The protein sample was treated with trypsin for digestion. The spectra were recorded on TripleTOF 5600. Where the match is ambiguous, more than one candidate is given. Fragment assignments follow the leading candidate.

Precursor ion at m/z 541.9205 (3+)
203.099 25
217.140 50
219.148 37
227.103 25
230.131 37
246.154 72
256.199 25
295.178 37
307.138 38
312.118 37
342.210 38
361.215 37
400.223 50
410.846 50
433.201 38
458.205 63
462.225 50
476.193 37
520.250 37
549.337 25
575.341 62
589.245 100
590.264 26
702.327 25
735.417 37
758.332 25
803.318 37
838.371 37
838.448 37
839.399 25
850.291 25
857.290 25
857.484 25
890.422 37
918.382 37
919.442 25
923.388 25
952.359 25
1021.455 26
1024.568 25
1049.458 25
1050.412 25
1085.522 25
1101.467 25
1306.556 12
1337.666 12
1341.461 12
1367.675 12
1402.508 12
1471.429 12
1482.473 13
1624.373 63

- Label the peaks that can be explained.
  589.245 -> b5, 246.154 -> y2, 458.205 -> b4, 462.225 -> y4, 918.382 -> b8, 1021.455 -> a9, 702.327 -> b6, 1049.458 -> b9

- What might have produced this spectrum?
  ARDDMISEMLSEAR, 99%

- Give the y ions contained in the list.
  y2 and y4.

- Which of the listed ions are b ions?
  b4, b5, b6, b8 and b9.

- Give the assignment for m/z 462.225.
  The peak at m/z 462.225 is the ion y4, which here means the last 4 residues (SEAR), charge 1+.